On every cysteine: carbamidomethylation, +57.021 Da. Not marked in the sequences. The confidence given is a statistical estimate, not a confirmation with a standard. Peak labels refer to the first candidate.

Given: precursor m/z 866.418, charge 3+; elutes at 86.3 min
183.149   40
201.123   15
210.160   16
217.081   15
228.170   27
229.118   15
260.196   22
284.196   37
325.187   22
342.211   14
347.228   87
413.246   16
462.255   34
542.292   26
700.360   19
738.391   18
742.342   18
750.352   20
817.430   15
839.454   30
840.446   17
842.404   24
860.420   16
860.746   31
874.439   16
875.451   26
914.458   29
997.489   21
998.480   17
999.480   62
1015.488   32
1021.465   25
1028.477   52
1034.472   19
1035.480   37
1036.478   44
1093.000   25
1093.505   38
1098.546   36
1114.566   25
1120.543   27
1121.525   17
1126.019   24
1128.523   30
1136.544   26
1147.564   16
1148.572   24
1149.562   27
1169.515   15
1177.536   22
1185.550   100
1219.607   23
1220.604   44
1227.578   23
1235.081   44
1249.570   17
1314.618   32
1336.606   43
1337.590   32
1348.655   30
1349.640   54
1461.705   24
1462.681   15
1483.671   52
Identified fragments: y2 260.20, y3 347.23, y4 462.26, y6 738.39, y7 839.45, y8 999.48, y9 1098.55, y10 1249.57, y11 1336.61, y12 1483.67, y12^2 742.34, y14^2 842.40, y18^2 1028.48, y19^2 1093.00, y20^2 1128.52, y21^2 1185.55, y22^2 1235.08, b2 228.17, b3 342.21, b4 413.25, b5 542.29, b7 700.36, b9 914.46, b10 1015.49, b11 1114.57, b13 1348.66, b14^2 750.35, b20^2 1126.02, b21^2 1169.52, b2-H2O 210.16, b3-NH3 325.19, b10-H2O 997.49, b10-NH3 998.48, p-H2O^3 860.42, p-NH3^3 860.75, internal-TV 201.12, internal-DT 217.08, internal-LD 229.12, y19^2+i 1093.51
Hits:
1) KVNAEGTVDTVFSEVCTYLDSLK + a sodium ion in place of a proton (+21.982 Da) (site open): probable
Protein match: Adenylate kinase isoenzyme 1 (Ak1, Q9R0Y5)
Organism: Mus musculus
Measured neutral mass: 2596.232 Da

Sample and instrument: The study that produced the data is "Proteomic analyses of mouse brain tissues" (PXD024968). Sample source (organism): Mus musculus. The proteins had been digested by trypsin. MS/MS on Q Exactive HF, fragmentation by HCD.